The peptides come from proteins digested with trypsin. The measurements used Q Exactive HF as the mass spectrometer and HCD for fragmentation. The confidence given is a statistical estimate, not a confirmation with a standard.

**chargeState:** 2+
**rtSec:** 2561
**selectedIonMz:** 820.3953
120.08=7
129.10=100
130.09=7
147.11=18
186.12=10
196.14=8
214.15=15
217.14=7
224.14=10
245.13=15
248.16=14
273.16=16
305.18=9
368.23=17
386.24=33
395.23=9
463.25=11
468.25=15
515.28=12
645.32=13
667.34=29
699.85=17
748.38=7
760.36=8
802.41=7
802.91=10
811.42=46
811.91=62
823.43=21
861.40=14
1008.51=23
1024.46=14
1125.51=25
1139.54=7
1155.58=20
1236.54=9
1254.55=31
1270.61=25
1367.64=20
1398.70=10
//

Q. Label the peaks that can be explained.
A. y1 +K 147.11, y2 +T 248.16, y3 +F 395.23, y5 +SY 645.32, y7 +TD 861.40, y8 +Y 1024.46, y9 +T 1125.51, y10 +E 1254.55, y11 +L 1367.64, y12 2+ +K 748.38, b3 +SGK 273.16, b4 +L 386.24, b5 +E 515.28, y1-H2O 129.10, y1-NH3 130.09, y10-H2O 1236.54, b4-H2O 368.23, imm(F) 120.08

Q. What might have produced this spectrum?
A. SGKLETYTDSYFTK, 0.99
Looks chimeric with: QLKDFGQGVGFGTSAK, charge 2, m/z 820.43; its peaks: y3 305.18, y5 463.25, y7 667.34, y9 823.43, y11 1008.51, y12 1155.58, y13 1270.61, y14 1398.70